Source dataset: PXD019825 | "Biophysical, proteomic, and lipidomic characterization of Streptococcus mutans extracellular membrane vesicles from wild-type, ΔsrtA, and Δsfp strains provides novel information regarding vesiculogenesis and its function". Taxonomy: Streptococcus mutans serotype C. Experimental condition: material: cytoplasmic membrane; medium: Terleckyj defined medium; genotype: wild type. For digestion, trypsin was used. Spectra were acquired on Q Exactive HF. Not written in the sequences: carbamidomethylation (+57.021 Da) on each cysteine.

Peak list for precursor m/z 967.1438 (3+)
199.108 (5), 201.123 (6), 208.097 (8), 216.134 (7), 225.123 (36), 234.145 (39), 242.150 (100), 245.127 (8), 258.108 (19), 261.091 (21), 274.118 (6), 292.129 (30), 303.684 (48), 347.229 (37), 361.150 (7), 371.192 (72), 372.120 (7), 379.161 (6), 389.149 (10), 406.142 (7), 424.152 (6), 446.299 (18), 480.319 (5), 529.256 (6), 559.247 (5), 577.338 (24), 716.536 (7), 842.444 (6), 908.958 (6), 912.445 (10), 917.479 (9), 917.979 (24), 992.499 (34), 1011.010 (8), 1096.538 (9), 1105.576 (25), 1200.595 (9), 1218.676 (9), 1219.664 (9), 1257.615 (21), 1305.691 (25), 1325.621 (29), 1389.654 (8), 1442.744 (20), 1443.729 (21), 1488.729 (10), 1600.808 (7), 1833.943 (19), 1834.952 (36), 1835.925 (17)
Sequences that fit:
1. LQEMYQSWPFFHSLLSNVDMVLSK (almost certain)
Calculated monoisotopic mass: 2898.4085 Da
Mass error: +0.4 ppm
Intensity explained: 70%
Protein: Phosphoenolpyruvate carboxylase (ppc, Q8DV10)
Location: 779-802
Protein's organism: Streptococcus mutans
Neutral mass: 2898.410 Da
Explained peaks: 201.123 -> int. SL; 216.134 -> y2-H2O; 225.123 -> b2-NH3; 234.145 -> y2; 242.150 -> b2; 245.127 -> int. PF; 258.108 -> int. QE; 261.091 -> int. EM; 274.118 -> int. SW; 292.129 -> int. YQ; 347.229 -> y3; 361.150 -> int. YQS-H2O; 371.192 -> b3; 379.161 -> int. YQS; 389.149 -> int. QEM; 406.142 -> int. EMY-H2O; 424.152 -> int. EMY; 446.299 -> y4; 529.256 -> int. PFFH; 577.338 -> y5; 908.958 -> y16-NH3^2; 917.479 -> y16^2; 992.499 -> y9; 1105.576 -> y10; 1218.676 -> y11; 1305.691 -> y12; 1442.744 -> y13; 1833.943 -> y16; 1834.952 -> y16 13C